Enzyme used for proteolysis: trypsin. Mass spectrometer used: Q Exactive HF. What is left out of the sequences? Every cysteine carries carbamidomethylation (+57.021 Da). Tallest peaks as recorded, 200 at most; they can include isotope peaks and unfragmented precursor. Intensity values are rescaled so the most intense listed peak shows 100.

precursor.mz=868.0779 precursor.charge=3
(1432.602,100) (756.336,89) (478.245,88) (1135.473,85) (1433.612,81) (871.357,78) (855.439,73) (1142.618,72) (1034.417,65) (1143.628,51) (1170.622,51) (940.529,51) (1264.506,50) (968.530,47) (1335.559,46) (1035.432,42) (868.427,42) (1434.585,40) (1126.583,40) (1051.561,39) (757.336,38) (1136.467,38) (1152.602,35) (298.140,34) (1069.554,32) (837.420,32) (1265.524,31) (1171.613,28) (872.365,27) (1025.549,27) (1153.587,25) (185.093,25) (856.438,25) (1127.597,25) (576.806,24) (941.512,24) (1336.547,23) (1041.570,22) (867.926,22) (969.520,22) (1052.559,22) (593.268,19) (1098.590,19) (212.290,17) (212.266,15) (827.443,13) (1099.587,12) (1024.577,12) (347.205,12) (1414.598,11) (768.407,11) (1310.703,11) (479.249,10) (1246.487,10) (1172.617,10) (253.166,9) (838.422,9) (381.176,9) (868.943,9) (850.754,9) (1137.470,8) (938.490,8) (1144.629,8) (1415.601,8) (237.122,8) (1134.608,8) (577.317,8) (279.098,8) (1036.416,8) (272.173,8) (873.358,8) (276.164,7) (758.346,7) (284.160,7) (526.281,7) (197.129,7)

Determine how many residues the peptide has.
Length: 22 residues.

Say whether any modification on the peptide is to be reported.
No, none.

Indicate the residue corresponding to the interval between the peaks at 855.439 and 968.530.
Peak-to-peak difference 113.091; matches leucine or isoleucine (L/I), residue mass 113.084.

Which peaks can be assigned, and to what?
1432.602 y12, 756.336 y6, 478.245 y4, 1135.473 y9, 1433.612 y12 M+1, 871.357 y7, 855.439 b7, 1142.618 a10, 1034.417 y8, 1143.628 a10 M+1, 1170.622 b10, 940.529 a8, 1264.506 y10, 968.530 b8, 1335.559 y11, 1051.561 b9-H2O, 757.336 y6 M+1, 1136.467 y9 M+1, 1152.602 b10-H2O, 298.140 int PAE, 1069.554 b9, 837.420 b7-H2O, 872.365 y7 M+1, 1153.587 b10-NH3, 856.438 b7 M+1, 576.806 b10-H2O^2+, 1041.570 a9, 1052.559 b9-H2O M+1, 593.268 y5, 827.443 a7, 347.205 y3, 1414.598 y12-H2O, 768.407 b6, 479.249 y4 M+1, 1246.487 y10-H2O, 253.166 b2-NH3, 838.422 b7-H2O M+1, 1137.470 y9 M+2, 1144.629 a10 M+2, 1415.601 y12-H2O M+1, 279.098 int YD, 276.164 y2, 758.346 y6 M+2, 526.281 b9-H2O^2+

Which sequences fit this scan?
IRFTYSSLTTPAETYDYDMATR [0.99]

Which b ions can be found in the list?
b6, b7, b8, b9 and b10.

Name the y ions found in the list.
y2, y3, y4, y5, y6, y7, y8, y9, y10, y11 and y12.

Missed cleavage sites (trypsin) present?
The number of missed sites is 1: after R2.